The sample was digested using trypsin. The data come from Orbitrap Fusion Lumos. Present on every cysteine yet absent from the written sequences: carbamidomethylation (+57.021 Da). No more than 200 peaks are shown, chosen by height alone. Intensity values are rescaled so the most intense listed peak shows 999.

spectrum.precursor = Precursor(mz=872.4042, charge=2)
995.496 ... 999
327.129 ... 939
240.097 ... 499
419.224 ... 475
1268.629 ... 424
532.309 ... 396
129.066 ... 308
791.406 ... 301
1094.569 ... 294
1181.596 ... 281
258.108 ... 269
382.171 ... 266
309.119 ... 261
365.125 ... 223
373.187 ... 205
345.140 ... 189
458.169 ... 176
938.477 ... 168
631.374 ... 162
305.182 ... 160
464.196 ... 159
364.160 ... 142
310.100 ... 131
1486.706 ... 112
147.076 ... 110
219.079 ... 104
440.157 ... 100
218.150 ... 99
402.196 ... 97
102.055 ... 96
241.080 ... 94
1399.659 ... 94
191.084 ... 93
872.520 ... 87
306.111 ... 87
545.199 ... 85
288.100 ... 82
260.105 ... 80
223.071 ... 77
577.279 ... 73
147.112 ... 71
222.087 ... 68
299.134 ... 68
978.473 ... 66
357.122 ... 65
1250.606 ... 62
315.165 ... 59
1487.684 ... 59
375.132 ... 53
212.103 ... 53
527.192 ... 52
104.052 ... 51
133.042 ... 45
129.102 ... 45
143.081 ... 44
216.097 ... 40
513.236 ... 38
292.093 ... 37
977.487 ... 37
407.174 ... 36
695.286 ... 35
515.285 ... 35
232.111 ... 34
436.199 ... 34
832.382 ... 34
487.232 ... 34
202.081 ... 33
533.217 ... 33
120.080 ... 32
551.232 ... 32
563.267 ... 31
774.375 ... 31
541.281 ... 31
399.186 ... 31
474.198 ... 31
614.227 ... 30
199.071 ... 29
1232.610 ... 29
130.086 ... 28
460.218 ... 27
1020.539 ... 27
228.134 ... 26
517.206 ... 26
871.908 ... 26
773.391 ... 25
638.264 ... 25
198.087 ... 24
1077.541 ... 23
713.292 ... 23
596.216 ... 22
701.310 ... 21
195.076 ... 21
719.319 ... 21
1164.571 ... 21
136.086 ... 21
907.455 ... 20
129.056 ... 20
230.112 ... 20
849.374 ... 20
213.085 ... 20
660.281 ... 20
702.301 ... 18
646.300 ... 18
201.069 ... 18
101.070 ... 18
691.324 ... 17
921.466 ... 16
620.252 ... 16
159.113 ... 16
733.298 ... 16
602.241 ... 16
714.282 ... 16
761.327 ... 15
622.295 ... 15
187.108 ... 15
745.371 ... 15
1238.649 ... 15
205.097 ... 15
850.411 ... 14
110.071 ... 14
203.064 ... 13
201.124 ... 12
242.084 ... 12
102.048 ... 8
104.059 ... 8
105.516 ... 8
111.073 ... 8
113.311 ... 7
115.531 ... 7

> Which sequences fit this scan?
EQSMSSVGFCVINSAK (prob. 99%)

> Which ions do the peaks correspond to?
101.07 is Imm-Q, 102.06 is a1, 104.05 is Imm-M, 120.08 is Imm-F, 129.10 is y1-H2O, 130.09 is y1-NH3, 133.04 is Imm-C(cam), 147.11 is y1, 159.11 is internal SV-CO, 187.11 is internal SV, 191.08 is internal SM-CO, 198.09 is internal QS-H2O, 201.07 is internal SM-H2O, 201.12 is y2-NH3, 202.08 is internal NS, 205.10 is internal GF, 216.10 is internal QS, 218.15 is y2, 219.08 is internal SM, 228.13 is internal IN, 230.11 is a2, 232.11 is internal CV-CO, 240.10 is b2-H2O, 241.08 is b2-NH3, 242.08 is b2-NH3 isotope, 258.11 is b2, 260.11 is internal CV, 288.10 is internal SMS-H2O, 305.18 is y3, 306.11 is internal SMS, 315.17 is internal INS, 327.13 is b3-H2O, 345.14 is b3, 365.13 is internal GFC, 373.19 is internal CVI, 402.20 is y4-NH3, 407.17 is internal FCV, 419.22 is y4, 458.17 is b4-H2O, 464.20 is internal VGFC, 487.23 is internal CVIN, 515.29 is y5-NH3, 532.31 is y5, 545.20 is b5-H2O, 631.37 is y6, 773.39 is y7-H2O, 774.38 is y7-NH3, 791.41 is y7, 938.48 is y8, 977.49 is y9-H2O, 978.47 is y9-NH3, 995.50 is y9, 1077.54 is y10-NH3, 1094.57 is y10, 1164.57 is y11-NH3, 1181.60 is y11, 1250.61 is y12-H2O, 1268.63 is y12, 1399.66 is y13, 1486.71 is y14

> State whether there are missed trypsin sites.
No missed cleavages.

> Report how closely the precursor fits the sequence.
The calculated m/z equals 872.4057; accordingly, the error equals -1.7 ppm.